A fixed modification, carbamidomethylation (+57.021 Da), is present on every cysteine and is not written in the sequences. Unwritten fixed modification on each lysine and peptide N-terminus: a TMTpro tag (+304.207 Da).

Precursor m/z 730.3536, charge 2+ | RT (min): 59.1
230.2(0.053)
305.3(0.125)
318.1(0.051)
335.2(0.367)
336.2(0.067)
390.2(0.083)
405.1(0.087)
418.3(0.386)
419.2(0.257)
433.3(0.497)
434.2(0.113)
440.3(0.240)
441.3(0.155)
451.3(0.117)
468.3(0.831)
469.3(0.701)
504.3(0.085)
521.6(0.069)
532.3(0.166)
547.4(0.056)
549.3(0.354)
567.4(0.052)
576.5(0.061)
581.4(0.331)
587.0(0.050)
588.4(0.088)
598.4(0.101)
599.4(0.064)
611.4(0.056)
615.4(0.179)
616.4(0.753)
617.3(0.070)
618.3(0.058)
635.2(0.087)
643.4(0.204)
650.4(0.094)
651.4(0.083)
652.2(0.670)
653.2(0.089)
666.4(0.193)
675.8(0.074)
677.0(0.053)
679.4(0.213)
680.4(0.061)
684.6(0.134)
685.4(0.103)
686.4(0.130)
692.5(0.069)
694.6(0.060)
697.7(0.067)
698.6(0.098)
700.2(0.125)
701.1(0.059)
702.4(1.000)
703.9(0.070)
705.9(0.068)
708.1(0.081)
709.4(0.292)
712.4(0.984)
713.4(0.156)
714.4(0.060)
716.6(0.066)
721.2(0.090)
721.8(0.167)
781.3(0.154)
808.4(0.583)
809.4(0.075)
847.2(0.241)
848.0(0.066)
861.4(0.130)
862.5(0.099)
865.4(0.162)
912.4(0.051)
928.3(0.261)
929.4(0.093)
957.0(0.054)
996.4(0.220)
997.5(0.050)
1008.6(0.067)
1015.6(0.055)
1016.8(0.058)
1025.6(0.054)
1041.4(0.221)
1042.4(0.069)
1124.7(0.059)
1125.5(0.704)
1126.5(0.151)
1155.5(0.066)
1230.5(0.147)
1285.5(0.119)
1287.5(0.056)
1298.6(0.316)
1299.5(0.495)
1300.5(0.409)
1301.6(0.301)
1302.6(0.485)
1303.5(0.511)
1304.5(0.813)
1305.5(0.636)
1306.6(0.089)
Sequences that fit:
1) NIFEGMECR, 99%
Mods: only the fixed ones | Calculated monoisotopic mass: 1458.6920 Da | Intensity explained: 24% | Backbone bonds with an ion: 8 of 8 | Protein: Dihydropyrimidinase-related protein 2 (DPYSL2, Q16555) | Precursor neutral mass: 1458.693 Da
Annotated peaks: 318.1 = y(2)-NH3 | 335.2 = y(2) | 419.2 = b(1) | 504.3 = a(2) | 532.3 = b(2) | 635.2 = y(5)-NH3 | 652.2 = y(5) | 653.2 = y(5)+i | 679.4 = b(3) | 680.4 = b(3)+i | 781.3 = y(6) | 808.4 = b(4) | 809.4 = b(4)+i | 865.4 = b(5) | 928.3 = y(7) | 929.4 = y(7)+i | 996.4 = b(6) | 997.5 = b(6)+i | 1041.4 = y(8) | 1042.4 = y(8)+i | 1125.5 = b(7) | 1126.5 = b(7)+i | 1285.5 = b(8)

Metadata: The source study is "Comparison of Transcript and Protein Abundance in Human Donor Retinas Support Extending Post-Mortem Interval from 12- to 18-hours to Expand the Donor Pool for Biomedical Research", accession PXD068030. Organism(s): Homo sapiens. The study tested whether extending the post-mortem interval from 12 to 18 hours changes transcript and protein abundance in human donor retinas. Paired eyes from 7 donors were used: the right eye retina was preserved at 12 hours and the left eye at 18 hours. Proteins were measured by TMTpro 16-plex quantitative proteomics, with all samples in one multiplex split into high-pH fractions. Conditions of this sample: material: retina (macular punch inferior to fovea); mixed in multiplex: post-mortem interval 12 h and 18 h, 7 donors; fraction: high pH fraction 23% acetonitrile. The digest was prepared with trypsin. The instrument was Orbitrap Eclipse, and the fragmentation method was CID. Fragment tolerance: 0.5 m/z.